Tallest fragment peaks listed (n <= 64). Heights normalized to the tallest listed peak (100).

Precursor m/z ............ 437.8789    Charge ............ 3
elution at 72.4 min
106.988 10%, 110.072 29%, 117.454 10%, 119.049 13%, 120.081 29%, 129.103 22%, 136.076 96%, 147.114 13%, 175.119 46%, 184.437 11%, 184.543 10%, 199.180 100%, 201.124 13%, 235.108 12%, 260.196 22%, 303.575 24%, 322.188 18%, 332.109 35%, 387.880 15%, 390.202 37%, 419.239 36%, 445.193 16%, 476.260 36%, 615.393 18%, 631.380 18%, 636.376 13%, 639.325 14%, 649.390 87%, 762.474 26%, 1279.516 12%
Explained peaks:
175.119,y1 +R
322.188,y2 +F
419.239,y3 +P
476.260,y4 +G
639.325,y5 +Y
332.109,b3 +SED
445.193,b4 +L
120.081,Imm-F
136.076,Imm-Y
Shortlist:
1. SEDLLDYGPFR | 0.99
Modifications: none
Formula: C59H86N14O20
Share of listed intensity explained: 39%
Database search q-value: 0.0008

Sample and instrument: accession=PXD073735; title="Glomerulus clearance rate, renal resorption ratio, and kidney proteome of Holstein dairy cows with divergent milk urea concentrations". Sampled organism(s): Bos taurus. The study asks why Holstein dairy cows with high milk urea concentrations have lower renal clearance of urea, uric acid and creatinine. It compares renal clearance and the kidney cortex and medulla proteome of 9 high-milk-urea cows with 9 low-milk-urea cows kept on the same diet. The sample: strain: German Holstein; material: kidney cortex and medulla; medium: total mixed ration, 15% crude protein. The digest was prepared with trypsin. Mass spectrometer used: Q Exactive HF.